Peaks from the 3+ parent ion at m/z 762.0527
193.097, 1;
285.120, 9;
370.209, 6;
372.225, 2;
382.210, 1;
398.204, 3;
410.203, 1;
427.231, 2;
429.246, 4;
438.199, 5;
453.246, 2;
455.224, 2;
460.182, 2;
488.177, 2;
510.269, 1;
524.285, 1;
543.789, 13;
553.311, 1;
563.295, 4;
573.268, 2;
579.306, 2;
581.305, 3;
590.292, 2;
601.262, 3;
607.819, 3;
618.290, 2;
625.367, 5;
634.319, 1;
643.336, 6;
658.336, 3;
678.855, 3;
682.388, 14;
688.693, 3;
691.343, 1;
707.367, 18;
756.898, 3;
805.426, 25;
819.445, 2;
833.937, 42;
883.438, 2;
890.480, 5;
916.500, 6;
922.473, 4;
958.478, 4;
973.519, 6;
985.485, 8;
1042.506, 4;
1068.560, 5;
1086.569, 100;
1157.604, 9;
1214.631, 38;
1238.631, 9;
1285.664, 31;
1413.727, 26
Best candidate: GYP(ox)GNIGPVGAAGAP(ox)GPHGPVGPAGK [70%]; else another sequence or form [30%]
Neutral mass: 2283.136 Da
Peak labels: 1086.569 -> y12, 833.937 -> y20^2+, 1214.631 -> y14, 1285.664 -> y15, 1413.727 -> y17, 805.426 -> y19^2+, 707.367 -> y17^2+, 682.388 -> y8, 543.789 -> y12^2+, 1157.604 -> y13, 285.120 -> int(P(ox)GN), 916.500 -> y10, 643.336 -> y15^2+, 973.519 -> y11, 890.480 -> y21^2+, 625.367 -> y7, 429.246 -> y5, 398.204 -> int(P(ox)GNI), 601.262 -> b6-NH3, 688.693 -> y24^3+, 756.898 -> y18^2+, 678.855 -> y16^2+, 607.819 -> y14^2+, 453.246 -> int(PVGAAG), 819.445 -> y9, 488.177 -> b5-NH3, 455.224 -> int(P(ox)GNIG), 372.225 -> y4, 618.290 -> b6, 579.306 -> y13^2+, 590.292 -> a6, 382.210 -> int(NIGP), 193.097 -> a2

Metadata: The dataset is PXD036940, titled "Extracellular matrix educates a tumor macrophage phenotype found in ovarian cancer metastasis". The sample was taken from Homo sapiens. Experimental condition: clinical group: ovarian cancer metastasis; extract: ECM enrichment, urea solubilization, trypsin digest. Peptides were produced with trypsin as the protease. Analysis was carried out on Q Exactive.